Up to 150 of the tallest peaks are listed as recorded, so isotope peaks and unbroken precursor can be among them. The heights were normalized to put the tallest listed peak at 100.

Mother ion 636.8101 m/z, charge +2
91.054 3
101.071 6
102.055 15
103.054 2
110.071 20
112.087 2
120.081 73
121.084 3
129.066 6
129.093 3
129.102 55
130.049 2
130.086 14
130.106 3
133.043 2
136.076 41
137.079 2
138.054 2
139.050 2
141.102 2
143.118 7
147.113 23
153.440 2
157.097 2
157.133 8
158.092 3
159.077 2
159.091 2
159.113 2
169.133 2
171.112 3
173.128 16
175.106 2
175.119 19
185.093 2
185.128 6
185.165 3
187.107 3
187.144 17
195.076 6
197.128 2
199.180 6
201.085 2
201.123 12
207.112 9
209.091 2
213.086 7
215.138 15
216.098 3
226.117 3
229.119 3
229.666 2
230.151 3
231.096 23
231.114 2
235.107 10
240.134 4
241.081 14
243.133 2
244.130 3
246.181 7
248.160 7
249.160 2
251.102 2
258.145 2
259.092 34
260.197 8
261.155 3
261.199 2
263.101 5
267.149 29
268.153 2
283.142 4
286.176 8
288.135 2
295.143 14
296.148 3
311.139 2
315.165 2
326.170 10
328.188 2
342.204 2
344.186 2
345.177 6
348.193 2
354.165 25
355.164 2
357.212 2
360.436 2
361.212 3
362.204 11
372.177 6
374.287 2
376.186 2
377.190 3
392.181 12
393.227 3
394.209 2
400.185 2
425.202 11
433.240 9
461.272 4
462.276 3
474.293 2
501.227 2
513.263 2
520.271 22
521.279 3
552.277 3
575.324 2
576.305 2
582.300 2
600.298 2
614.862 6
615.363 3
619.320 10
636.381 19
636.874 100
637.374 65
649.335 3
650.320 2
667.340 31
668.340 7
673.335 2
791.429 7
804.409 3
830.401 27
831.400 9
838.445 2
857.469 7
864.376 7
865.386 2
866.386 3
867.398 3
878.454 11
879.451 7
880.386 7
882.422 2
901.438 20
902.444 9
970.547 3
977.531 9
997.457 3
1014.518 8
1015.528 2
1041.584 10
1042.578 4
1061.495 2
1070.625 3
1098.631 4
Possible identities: {"EEIAYFSANTK": "99%"}
Mods: none
Precursor mass error: +1.8 ppm
Explained intensity: 47%
Bond coverage: 9 of 10
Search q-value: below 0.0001
Source protein: Phosphoinositide phospholipase C (MEDL_67255, A0A8S3VD46)
Fragment matches:
147.113	y1
248.160	y2
362.204	y3
433.240	y4
520.271	y5
667.340	y6
830.401	y7
901.438	y8
1014.518	y9
259.092	b2
372.177	b3
129.102	y1-H2O
130.086	y1-NH3
230.151	y2-H2O
345.177	y3-NH3
649.335	y6-H2O
241.081	b2-H2O
354.165	b3-H2O
425.202	b4-H2O
102.055	a1
231.096	a2
157.133	int IA-CO
159.077	int SA
185.128	int IA
207.112	int AY-CO
215.138	int EI-CO
216.098	int NT
235.107	int AY
243.133	int EI
283.142	int YF-CO
311.139	int YF
348.193	int IAY
120.081	imm F
136.076	imm Y
121.084	imm F 13C
130.106	y1-H2O 13C
137.079	imm Y 13C
521.279	y5 13C
668.340	y6 13C
831.400	y7 13C
902.444	y8 13C
1015.528	y9 13C

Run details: The sample originates from Mytilus edulis. Conditions of this sample: material: digestive gland mitochondria; extract: phosphoprotein enrichment; treatment: hypoxia-reoxygenation (10 min anoxia, 15 min reoxygenation). For digestion, trypsin was used. Instrument: Q Exactive.